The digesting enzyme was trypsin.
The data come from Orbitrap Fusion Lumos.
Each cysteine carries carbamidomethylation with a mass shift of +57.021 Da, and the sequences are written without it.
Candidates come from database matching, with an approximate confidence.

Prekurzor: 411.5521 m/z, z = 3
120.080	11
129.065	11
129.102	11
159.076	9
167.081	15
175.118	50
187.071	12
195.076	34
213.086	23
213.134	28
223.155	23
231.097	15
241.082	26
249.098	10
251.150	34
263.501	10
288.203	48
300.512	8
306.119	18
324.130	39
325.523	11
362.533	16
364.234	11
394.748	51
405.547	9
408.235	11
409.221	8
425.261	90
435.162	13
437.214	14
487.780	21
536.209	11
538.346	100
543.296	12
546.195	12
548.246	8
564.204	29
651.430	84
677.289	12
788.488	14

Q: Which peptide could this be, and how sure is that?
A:
- EEGEHLIHLR (99%)

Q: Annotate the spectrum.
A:
538.346 y4
425.261 y3
651.430 y5
394.748 y6 2+
175.118 y1
288.203 y2
324.130 int. GEH
251.150 int. HL
564.204 b5-H2O
213.134 y3 2+
241.082 b2-H2O
223.155 int. HL-CO
487.780 y8 2+
306.119 int. GEH-H2O
231.097 a2
437.214 int. GEHL
788.488 y6
677.289 b6-H2O
187.071 int. EG
543.296 y9-H2O 2+
408.235 y3-NH3
325.523 y8 3+
364.234 int. HLI
405.547 precursor-H2O 3+
159.076 int. EG-CO